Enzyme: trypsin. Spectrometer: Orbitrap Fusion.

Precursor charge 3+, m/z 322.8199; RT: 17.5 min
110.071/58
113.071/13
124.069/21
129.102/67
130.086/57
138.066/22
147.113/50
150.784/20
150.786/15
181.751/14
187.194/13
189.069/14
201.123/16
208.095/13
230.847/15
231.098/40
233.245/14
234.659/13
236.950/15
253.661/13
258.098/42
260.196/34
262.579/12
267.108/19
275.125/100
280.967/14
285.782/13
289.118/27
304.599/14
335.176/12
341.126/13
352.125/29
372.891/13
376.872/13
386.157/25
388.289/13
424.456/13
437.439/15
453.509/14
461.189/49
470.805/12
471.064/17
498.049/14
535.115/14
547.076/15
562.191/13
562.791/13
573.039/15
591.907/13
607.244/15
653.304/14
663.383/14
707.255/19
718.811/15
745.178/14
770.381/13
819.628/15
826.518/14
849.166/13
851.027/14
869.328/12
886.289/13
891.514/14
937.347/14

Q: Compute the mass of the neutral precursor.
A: Computed: 965.438 Da. Method: (m/z − 1.00728) × 3.

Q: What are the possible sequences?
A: HHEGMDLK (near certain)

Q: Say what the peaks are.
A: b2+ at 275.125, y1-H2O+ at 129.102, Imm-H at 110.071, y1-NH3+ at 130.086, y1+ at 147.113, b4+ at 461.189, b4++ at 231.098, y2+ at 260.196, b3-H2O+ at 386.157, b2++ at 138.066, b6+ at 707.255

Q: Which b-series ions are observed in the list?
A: b2, b4 and b6.

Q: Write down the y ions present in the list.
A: y1 and y2.

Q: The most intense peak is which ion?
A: Identity of m/z 275.125: b2+ - the first 2 residues (HH), charge 1+.